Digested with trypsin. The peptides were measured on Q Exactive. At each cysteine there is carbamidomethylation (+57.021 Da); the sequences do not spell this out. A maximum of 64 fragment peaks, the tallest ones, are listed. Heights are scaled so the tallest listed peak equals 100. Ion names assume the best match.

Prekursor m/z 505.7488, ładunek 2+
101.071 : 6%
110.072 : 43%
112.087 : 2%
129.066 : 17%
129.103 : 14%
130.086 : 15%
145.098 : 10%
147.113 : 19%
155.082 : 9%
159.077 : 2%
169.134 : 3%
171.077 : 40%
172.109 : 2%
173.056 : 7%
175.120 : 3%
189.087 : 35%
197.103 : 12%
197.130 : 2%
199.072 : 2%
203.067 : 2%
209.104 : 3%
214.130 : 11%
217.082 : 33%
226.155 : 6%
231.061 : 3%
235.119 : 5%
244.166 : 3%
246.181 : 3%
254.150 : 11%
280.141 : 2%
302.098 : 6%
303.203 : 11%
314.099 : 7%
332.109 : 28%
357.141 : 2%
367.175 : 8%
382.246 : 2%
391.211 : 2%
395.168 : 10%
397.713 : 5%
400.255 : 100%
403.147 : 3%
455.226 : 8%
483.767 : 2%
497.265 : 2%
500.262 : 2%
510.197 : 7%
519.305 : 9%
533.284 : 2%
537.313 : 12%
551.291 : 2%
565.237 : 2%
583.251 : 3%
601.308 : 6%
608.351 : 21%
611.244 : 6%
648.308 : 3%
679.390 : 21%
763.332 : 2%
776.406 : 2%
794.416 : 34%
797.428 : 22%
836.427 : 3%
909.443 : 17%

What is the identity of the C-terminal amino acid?
Lysine (K).

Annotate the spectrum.
147.11 y1 | 246.18 y2 | 303.20 y3 | 400.26 y4 | 537.31 y5 | 608.35 y6 | 679.39 y7 | 794.42 y8 | 397.71 y8++ | 909.44 y9 | 455.23 y9++ | 217.08 b2 | 332.11 b3 | 403.15 b4 | 611.24 b6 | 129.10 y1-H2O | 130.09 y1-NH3 | 382.25 y4-H2O | 776.41 y8-H2O | 199.07 b2-H2O | 314.10 b3-H2O | 189.09 a2 | 583.25 a6 | 155.08 int(PG) | 203.07 int(DD-CO) | 209.10 int(AH) | 231.06 int(DD) | 235.12 int(HP) | 254.15 int(PGV) | 280.14 int(AAH) | 302.10 int(DDA) | 391.21 int(HPGV) | 395.17 int(DAAH) | 110.07 H immonium

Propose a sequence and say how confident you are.
- TDDAAHPGVK (prob. 99%)